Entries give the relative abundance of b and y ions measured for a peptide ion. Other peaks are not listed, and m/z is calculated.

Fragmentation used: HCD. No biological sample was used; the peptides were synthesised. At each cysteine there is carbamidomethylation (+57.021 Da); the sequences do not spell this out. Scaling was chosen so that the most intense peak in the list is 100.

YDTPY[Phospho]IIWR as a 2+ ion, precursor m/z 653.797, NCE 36
175.119 15 y(1)+
279.098 28 b(2)+
361.198 18 y(2)+
380.145 2 b(3)+
464.228 100 y(6)++
474.282 13 y(3)+
514.752 6 y(7)++
587.366 16 y(4)+
830.396 23 y(5)+
927.449 53 y(6)+
1028.496 11 y(7)+
1143.523 5 y(8)+

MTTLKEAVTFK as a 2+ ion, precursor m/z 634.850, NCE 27
147.113 46 y(1)+
233.095 33 b(2)+
294.181 44 y(2)+
334.143 26 b(3)+
395.229 36 y(3)+
411.740 10 y(7)++
447.227 10 b(4)+
468.282 8 y(8)++
488.263 5 b(9)++
494.297 10 y(4)+
518.805 100 y(9)++
565.334 21 y(5)+
569.329 74 y(10)++
694.377 59 y(6)+
704.365 13 b(6)+
775.402 13 b(7)+
822.472 85 y(7)+
874.470 23 b(8)+
935.556 33 y(8)+
975.518 26 b(9)+
1036.604 56 y(9)+
1122.586 13 b(10)+
1137.651 21 y(10)+

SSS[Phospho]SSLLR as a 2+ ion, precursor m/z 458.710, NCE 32
175.071 5 b(2)+
175.119 27 y(1)+
244.663 1 y(4)++
288.203 25 y(2)+
401.287 29 y(3)+
488.319 73 y(4)+
575.351 100 y(5)+

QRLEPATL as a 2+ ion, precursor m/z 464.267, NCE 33
132.102 48 y(1)+
233.150 54 y(2)+
264.150 8 b(4)++
285.167 7 b(2)+
312.677 22 b(5)++
348.195 3 b(6)++
398.251 7 b(3)+
398.719 7 b(7)++
401.239 5 y(4)+
527.294 98 b(4)+
624.346 9 b(5)+
695.383 100 b(6)+
796.431 28 b(7)+

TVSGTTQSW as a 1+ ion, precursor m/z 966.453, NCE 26
201.123 9 b(2)+
205.097 11 y(1)+
292.129 21 y(2)+
345.177 6 b(4)+
420.188 40 y(3)+
446.225 22 b(5)+
521.235 47 y(4)+
547.272 19 b(6)+
622.283 24 y(5)+
675.331 75 b(7)+
679.305 22 y(6)+
762.363 77 b(8)+
766.337 100 y(7)+
865.405 7 y(8)+

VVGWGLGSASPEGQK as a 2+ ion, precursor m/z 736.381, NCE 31
147.113 8 y(1)+
199.144 34 b(2)+
256.166 23 b(3)+
275.171 1 y(2)+
332.193 21 y(3)+
461.235 2 y(4)+
499.266 6 b(5)+
558.288 66 y(5)+
608.801 2 y(12)++
612.350 4 b(6)+
637.312 4 y(13)++
645.320 29 y(6)+
716.357 26 y(7)+
803.389 24 y(8)+
827.441 2 b(9)+
860.411 100 y(9)+
973.495 25 y(10)+
1030.516 82 y(11)+
1216.596 6 y(12)+
1273.617 31 y(13)+